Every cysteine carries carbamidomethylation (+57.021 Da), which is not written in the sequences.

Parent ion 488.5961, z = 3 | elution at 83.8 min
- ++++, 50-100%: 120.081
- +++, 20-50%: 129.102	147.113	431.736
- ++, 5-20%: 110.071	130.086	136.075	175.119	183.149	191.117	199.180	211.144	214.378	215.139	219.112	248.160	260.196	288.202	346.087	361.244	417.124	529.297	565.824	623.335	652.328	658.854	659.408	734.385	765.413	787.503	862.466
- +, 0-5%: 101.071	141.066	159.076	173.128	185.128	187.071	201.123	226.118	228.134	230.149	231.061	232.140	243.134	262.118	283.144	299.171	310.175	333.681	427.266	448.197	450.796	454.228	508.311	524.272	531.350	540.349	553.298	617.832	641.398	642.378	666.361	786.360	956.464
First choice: FAN(deam)DDLKQAVLTK
Assignment confidence: 0.99
Other possibilities: nothing close
Molecular formula: C65H106N16O22
Monoisotopic mass: 1462.7668 Da
Error: -0.2 ppm
Matched intensity: 59%
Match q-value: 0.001
Observed mass: 1462.766 Da
Order not shown by the fragments: A9-V10
Fragment ions: 120.081 (immonium F), 129.102 (y1-H2O), 147.113 (y1), 191.117 (a2), 248.160 (y2), 658.854 (y12^2), 215.139 (int(LT)), 130.086 (y1-NH3), 219.112 (b2), 659.408 (y6), 346.087 (int(N(deam)DD)), 623.335 (y11^2), 787.503 (y7), 361.244 (y3), 565.824 (y10^2), 417.124 (int(AN(deam)DD)), 531.350 (y5), 230.149 (y2-H2O), 642.378 (y6-NH3), 231.061 (int(N(deam)D)), 450.796 (y8^2), 101.071 (immonium Q), 187.071 (int(AN(deam))), 427.266 (int(KQAV)), 508.311 (y9^2), 159.076 (int(AN(deam)-CO)), 641.398 (y6-H2O), 299.171 (int(QAV))

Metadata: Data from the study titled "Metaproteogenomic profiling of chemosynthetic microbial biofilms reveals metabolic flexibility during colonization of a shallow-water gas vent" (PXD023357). The sample: organism: microbial mat metagenome (Epsilon- and Gammaproteobacteria); material: filamentous microbial biofilm; setting: shallow-water marine gas vent, about 3 m depth; extract: total protein, Laemmli buffer and urea, in-gel trypsin digest; method: label-free nanoLC-MS/MS, C18, Q Exactive HF, data-dependent acquisition. Digest: trypsin.